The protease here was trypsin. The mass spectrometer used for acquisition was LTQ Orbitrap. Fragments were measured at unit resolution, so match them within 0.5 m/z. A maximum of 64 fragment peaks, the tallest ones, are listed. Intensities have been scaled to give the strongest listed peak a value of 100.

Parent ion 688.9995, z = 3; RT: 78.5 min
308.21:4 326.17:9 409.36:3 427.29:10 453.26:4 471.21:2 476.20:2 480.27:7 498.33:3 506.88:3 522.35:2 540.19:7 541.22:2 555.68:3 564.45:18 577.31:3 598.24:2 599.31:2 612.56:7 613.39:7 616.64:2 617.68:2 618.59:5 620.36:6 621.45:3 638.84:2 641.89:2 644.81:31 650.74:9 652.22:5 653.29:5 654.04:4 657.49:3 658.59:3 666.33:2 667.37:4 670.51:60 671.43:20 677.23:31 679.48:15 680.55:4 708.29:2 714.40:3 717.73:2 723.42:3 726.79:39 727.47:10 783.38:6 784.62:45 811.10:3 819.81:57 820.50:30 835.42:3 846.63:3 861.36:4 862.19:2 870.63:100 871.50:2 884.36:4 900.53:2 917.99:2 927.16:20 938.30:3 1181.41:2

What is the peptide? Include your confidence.
DPLTADLPDDKTYMDNIK - 99%

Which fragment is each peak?
y15++ 870.63, y11++ 670.51, y14++ 819.81, y13++ 784.62, y12++ 726.79, y16++ 927.16, y9++ 564.45, b4+ 427.29, y17+++ 650.74, b3+ 326.17, b5-H2O+ 480.27, y5+ 620.36, y6+ 783.38, b3-H2O+ 308.21, b5+ 498.33, b13++ 723.42, y5+ 13C 621.45, b12++ 641.89